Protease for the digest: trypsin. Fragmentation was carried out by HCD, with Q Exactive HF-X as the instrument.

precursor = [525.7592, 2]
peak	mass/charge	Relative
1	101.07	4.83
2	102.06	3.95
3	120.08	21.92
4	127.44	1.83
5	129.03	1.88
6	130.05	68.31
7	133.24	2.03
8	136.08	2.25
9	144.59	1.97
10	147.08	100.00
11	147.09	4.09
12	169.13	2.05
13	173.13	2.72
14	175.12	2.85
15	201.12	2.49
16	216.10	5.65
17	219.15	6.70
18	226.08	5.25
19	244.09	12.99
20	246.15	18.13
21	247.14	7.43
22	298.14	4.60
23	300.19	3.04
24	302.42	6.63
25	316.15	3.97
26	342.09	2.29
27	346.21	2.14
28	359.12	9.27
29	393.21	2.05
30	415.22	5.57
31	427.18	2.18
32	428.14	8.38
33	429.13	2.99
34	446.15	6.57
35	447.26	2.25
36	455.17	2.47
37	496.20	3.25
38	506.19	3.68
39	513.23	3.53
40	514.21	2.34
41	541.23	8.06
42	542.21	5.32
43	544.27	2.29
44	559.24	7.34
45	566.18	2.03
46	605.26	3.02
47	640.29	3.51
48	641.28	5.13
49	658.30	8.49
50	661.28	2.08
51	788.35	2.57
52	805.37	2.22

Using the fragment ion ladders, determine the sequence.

The uncharged mass of the precursor at m/z 525.7592 (2+) is 1049.504 Da.

The y series goes from the C-terminus, and its starting value is water plus a proton (19.018):
y1 147.08: +128.06 = Q
y2 246.15: +99.07 = V
y3 393.21: +147.06 = F
Whole peptide (MH+) minus the last y ion: 657.30 = an unread stretch

With a proton (1.007) as the starting point, the b ladder from the N-terminus reads:
b2 244.09: +243.08 = a gap (could be D + Q, or E + N, or G + W, in either order)
b3 359.12: +115.03 = D
b4 446.15: +87.03 = S
b5 559.24: +113.09 = L/I
b6 658.30: +99.06 = V
b7 805.37: +147.07 = F
Subtracting water and the last b ion from MH+: 227.13 = a gap (could be A + R, or L/I + N, or Q + V, in either order)

Result: (243.08 Da)DSLVFVQ, incomplete where a mass is shown. L is written for L/I.

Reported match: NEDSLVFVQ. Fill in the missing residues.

The gap of 243.08 is NE, calculated 243.086.
Peptide mass: 1049.503 Da (calculated).

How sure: high
Interpreted peaks: y1 (147.08), y2 (246.15), y3 (393.21), b2 (244.09), b3 (359.12), b4 (446.15), b5 (559.24), b6 (658.30), b7 (805.37), y1-NH3 (130.05), b2-H2O (226.08), b3-NH3 (342.09), b4-H2O (428.14), b4-NH3 (429.13), b5-H2O (541.23), b5-NH3 (542.21), b6-H2O (640.29), b6-NH3 (641.28), a2 (216.10), internal-SL-CO (173.13), internal-SL (201.12), internal-VF-CO (219.15), internal-VF (247.14), internal-DSL-H2O (298.14), internal-SLV (300.19), internal-DSL (316.15), internal-VFV (346.21), internal-DSLV (415.22), internal-SLVF (447.26), Imm-Q (101.07), Imm-E (102.06), Imm-F (120.08)